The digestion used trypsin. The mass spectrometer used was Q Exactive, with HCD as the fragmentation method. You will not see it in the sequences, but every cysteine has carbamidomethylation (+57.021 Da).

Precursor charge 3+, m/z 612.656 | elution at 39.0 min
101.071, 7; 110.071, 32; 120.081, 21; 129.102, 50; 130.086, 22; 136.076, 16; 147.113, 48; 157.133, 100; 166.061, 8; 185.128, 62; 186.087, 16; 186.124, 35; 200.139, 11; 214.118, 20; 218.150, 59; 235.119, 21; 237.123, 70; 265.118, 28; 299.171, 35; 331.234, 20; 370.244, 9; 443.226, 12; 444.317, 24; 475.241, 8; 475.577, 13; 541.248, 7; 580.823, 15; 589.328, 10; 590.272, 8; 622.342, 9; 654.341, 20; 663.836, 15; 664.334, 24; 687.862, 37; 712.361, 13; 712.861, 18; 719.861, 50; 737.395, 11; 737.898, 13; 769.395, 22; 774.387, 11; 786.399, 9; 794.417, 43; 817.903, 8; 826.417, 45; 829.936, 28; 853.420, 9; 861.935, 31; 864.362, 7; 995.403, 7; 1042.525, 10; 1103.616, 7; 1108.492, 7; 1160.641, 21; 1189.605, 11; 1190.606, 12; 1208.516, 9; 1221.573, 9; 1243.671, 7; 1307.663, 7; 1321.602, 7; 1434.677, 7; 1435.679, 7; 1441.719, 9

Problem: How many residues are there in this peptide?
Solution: It has 16 residues.

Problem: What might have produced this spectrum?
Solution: LANVMM[+15.9949]GPYRQDLLAK (confident)

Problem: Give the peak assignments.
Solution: Q immonium at 101.07, y1-18 at 129.10, y1-17 at 130.09, Y immonium at 136.08, y1 at 147.11, a2 at 157.13, b2 at 185.13, int AN at 186.09, int NV-28 at 186.12, y2-18 at 200.14, int NV at 214.12, y2 at 218.15, b3 at 299.17, y3 at 331.23, y4 at 444.32, y10^2 at 580.82, y11-64^2 at 622.34, y11^2 at 654.34, y12-64^2 at 687.86, y12^2 at 719.86, y13-64^2 at 737.40, y13-64^2 13C at 737.90, y13^2 at 769.40, y14-64^2 at 794.42, y14-17^2 at 817.90, y14^2 at 826.42, y15-64^2 at 829.94, y15-17^2 at 853.42, y15^2 at 861.94, y9 at 1103.62, y10 at 1160.64, y11-64 at 1243.67, b13-64 at 1441.72

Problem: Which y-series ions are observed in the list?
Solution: y1, y2, y3, y4, y9, y10, y11, y12, y13, y14 and y15.

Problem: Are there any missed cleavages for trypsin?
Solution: 1 skipped, after R10.

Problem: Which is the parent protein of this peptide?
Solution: Vinculin (VCL, P18206), residues 529 to 544.